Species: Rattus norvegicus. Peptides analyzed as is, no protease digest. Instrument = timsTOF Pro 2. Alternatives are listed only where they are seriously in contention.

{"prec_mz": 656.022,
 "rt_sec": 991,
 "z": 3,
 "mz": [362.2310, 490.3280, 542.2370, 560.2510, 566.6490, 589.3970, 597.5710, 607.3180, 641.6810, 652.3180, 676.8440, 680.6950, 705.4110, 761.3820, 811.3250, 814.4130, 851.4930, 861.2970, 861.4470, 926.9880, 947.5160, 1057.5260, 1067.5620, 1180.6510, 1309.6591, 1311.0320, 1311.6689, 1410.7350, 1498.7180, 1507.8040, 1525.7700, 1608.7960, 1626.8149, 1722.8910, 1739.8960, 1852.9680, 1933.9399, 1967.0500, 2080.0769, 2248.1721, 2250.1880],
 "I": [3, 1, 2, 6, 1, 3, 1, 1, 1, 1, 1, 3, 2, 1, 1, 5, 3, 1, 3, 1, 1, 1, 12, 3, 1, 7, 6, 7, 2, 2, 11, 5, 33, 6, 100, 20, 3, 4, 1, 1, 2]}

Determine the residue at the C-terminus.
Lysine, symbol K.

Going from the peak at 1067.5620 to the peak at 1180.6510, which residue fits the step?
With a residue mass of 113.0841, leucine or isoleucine (L/I) matches the gap of 113.0890.

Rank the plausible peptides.
IIITDTEISEFDVKKSK
Confidence: firm
Next best: none

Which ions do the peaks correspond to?
1739.8960 = y15; 1626.8149 = y14; 1852.9680 = y16; 1067.5620 = y9; 1525.7700 = y13; 1410.7350 = y12; 1722.8910 = y15-17; 1608.7960 = y14-18; 1180.6510 = y10; 589.3970 = y5; 861.4470 = y15-18^2; 851.4930 = y7; 362.2310 = y3; 1309.6591 = y11; 926.9880 = y16^2; 490.3280 = y4

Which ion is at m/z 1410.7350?
The peak at m/z 1410.7350 comes from y12, that is, the last 12 residues (TEISEFDVKKSK), charge 1+.

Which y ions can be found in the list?
y3, y4, y5, y7, y9, y10, y11, y12, y13, y14, y15 and y16.

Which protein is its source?
A-kinase anchor protein 5 (Akap5, P24587), residues 627 to 643.

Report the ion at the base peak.
At m/z 1739.8960 the ion is y15, which denotes the last 15 residues (ITDTEISEFDVKKSK), charge 1+.